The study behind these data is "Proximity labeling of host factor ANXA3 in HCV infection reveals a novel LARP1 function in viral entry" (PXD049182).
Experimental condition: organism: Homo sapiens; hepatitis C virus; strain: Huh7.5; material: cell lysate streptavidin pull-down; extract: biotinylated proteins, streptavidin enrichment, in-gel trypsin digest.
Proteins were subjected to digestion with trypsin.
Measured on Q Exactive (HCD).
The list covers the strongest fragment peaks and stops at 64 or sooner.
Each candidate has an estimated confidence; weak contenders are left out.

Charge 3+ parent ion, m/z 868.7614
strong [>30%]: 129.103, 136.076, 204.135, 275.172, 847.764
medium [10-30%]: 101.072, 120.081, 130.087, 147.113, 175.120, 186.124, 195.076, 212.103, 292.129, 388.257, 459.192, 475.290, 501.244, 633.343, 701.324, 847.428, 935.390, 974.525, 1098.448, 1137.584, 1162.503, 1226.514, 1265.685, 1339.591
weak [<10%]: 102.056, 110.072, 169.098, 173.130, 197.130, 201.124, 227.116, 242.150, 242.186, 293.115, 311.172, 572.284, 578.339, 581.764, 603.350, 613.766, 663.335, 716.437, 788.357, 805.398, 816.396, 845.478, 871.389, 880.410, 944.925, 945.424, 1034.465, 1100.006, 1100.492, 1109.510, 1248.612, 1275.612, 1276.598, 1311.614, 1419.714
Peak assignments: 101.072 immonium Q | 102.056 immonium E | 129.103 y1-H2O | 130.087 y1-NH3 | 136.076 immonium Y | 147.113 y1 | 173.130 internal SL-CO | 186.124 y2-H2O | 201.124 internal SL | 204.135 y2 | 227.116 b2-NH3 | 242.150 internal QI | 242.186 internal IK | 275.172 y3 | 292.129 internal YQ | 293.115 internal YE | 388.257 y4 | 459.192 b8-H2O^2+ | 475.290 y5 | 501.244 b4 | 572.284 b5 | 603.350 y6 | 613.766 b10^2+ | 633.343 y11^2+ | 701.324 b6 | 716.437 y7 | 788.357 b7 | 845.478 y8 | 847.428 precursor-CH4SO^3+ | 847.764 precursor-CH4SO^3+ isotope | 871.389 b14-H2O^2+ | 880.410 b14^2+ | 935.390 b8 | 944.925 b15^2+ | 945.424 b15^2+ isotope | 974.525 y9 | 1034.465 b9-CH4SO | 1098.448 b9 | 1100.006 b18-H2O^2+ | 1100.492 b18-NH3^2+ | 1137.584 y10 | 1226.514 b10 | 1265.685 y11 | 1311.614 a11 | 1339.591 b11
Possible sequences:
* SRAE[+57.0215]AESM[+15.9949]YQIKYEELQSLAGK (prob. 0.55)
* [+57.0215]-SRAEAESM[+15.9949]YQIKYEELQSLAGK (prob. 0.15)
* none of these (prob. 0.30)
The fragments leave the site open.
Measured neutral mass: 2603.262 Da